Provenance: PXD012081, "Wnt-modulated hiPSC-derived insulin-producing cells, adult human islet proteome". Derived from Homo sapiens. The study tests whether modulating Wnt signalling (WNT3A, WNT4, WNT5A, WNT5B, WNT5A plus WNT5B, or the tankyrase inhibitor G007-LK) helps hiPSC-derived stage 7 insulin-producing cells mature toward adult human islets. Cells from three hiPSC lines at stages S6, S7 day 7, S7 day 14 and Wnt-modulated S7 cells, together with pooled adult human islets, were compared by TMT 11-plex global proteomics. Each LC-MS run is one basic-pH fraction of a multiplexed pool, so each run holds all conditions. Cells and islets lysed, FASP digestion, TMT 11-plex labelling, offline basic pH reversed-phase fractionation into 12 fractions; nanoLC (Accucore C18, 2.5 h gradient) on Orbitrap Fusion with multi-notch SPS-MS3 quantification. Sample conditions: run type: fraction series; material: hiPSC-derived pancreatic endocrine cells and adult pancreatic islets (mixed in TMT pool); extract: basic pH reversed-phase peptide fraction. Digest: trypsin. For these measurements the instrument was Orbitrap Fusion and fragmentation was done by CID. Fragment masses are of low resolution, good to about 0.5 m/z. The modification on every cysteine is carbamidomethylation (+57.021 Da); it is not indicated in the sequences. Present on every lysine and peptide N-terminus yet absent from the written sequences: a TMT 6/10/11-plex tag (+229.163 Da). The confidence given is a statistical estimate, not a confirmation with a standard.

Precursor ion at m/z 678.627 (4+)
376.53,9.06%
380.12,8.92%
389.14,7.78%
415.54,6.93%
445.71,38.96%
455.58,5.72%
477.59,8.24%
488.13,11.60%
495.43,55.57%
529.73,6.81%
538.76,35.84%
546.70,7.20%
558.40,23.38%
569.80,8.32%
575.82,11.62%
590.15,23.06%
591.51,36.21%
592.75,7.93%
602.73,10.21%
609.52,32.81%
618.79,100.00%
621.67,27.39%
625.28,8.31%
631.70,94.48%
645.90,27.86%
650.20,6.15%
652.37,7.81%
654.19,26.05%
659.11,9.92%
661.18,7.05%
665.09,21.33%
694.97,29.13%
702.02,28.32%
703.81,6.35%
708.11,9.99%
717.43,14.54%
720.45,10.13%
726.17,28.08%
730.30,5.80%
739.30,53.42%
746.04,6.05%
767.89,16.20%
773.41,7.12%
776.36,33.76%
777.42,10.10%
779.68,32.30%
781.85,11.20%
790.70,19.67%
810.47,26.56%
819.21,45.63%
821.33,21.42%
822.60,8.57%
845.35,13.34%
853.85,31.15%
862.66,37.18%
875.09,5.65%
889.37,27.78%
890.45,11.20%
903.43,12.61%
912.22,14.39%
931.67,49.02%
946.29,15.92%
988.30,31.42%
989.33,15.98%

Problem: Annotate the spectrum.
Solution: y3 +NTK = 591.51, y4 +E = 720.45, y5 +T = 821.33, y10^2+ = 726.17, y11^2+ +E = 790.70, y12^2+ +G = 819.21, y13^2+ +S = 862.66, y14^2+ +V = 912.22, b5 = 776.36, b6 +I = 889.37, b7 +V = 988.30, b10^2+ +SGE = 631.70, b13^2+ +SGA = 739.30, b15^2+ +GK = 946.29, b5 13C = 777.42, b6 13C = 890.45, b7 13C = 989.33

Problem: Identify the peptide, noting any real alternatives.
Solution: {"MSQSIIVSGESGAGKTENTK": "99%"}

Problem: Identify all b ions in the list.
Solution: b5, b6, b7, b10, b13 and b15.